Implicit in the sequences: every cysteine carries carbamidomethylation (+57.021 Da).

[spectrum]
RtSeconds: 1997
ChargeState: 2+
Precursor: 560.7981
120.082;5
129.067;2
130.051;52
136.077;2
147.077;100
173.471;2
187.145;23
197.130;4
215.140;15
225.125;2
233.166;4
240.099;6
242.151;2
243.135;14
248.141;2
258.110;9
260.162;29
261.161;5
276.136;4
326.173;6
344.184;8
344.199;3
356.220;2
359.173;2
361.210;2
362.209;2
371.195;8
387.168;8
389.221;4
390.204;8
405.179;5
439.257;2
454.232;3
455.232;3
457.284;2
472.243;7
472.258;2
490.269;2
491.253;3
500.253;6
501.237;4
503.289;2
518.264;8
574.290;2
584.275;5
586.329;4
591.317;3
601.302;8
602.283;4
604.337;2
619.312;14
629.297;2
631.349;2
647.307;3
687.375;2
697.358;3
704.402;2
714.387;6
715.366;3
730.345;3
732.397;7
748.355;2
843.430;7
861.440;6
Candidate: TLEQFLEIQ
Match confidence: 0.99
Other possibilities: none found
Modified residues: none
Elemental formula: C51H81N11O17
Mass error: +0.4 ppm
Bond coverage: 7 of 8
Neutral mass: 1119.582 Da
Order not fixed by the main ion series: T1-L2
Assignments: [(147.077, "y1"), (260.162, "y2"), (215.140, "b2"), (344.184, "b3"), (472.243, "b4"), (619.312, "b5"), (732.397, "b6"), (861.440, "b7"), (129.067, "y1-H2O"), (130.051, "y1-NH3"), (242.151, "y2-H2O"), (243.135, "y2-NH3"), (371.195, "y3-H2O"), (631.349, "y5-H2O"), (197.130, "b2-H2O"), (326.173, "b3-H2O"), (454.232, "b4-H2O"), (601.302, "b5-H2O"), (602.283, "b5-NH3"), (714.387, "b6-H2O"), (715.366, "b6-NH3"), (843.430, "b7-H2O"), (187.145, "a2"), (591.317, "a5"), (704.402, "a6"), (233.166, "FL-CO internal"), (240.099, "EQ-H2O internal"), (248.141, "QF-CO internal"), (258.110, "EQ internal"), (261.161, "FL internal"), (276.136, "QF internal"), (356.220, "LEI internal"), (387.168, "EQF-H2O internal"), (389.221, "QFL internal"), (390.204, "FLE internal"), (405.179, "EQF internal"), (503.289, "FLEI internal"), (518.264, "LEQF internal"), (120.082, "imm(F)")]

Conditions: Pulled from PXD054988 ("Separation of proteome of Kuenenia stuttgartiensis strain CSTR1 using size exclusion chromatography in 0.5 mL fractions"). The sample under study is from Candidatus Kuenenia stuttgartensis. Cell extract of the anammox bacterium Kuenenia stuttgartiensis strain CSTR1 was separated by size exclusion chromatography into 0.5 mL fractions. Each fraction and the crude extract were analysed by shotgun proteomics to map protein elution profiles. The sample: run type: fraction series; strain: CSTR1; material: cell extract; extract: size exclusion fraction F3 (0.5 mL); fraction: F3. Digestion protease: trypsin. Acquired on Orbitrap Fusion with HCD.